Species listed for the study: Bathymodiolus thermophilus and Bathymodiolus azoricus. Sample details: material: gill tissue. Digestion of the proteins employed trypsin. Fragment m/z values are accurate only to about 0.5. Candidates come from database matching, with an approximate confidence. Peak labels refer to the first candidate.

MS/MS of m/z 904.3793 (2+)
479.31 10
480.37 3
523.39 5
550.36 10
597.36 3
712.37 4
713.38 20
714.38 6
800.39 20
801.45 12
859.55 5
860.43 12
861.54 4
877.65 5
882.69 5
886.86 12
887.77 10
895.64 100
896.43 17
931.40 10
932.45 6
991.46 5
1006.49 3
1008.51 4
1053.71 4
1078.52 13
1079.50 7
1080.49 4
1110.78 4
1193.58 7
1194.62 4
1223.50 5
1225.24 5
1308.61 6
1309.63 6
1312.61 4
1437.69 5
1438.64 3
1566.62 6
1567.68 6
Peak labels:
895.64 p-H2O^2+
800.39 y7
713.38 y6
1078.52 y9
860.43 b7-NH3
801.45 y7 isotope
479.31 y4
931.40 y8
550.36 y5
1079.50 y9 isotope
1193.58 y10
714.38 y6 isotope
932.45 y8 isotope
1566.62 y13
1567.68 y13 isotope
1308.61 y11
1437.69 y12
991.46 b8-NH3
859.55 b7-H2O
1008.51 b8
1194.62 y10 isotope
861.54 b7-NH3 isotope
1312.61 b11-NH3
712.37 b6-H2O
480.37 y4 isotope
1438.64 y12 isotope
ID: QLEEDDFMSYASMNK
Conf.: very strong, 99%
Modifications: none; Chemical formula: C76H114N18O29S2; Backbone bonds with an ion: 10 of 14; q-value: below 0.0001; Measured neutral mass: 1806.744 Da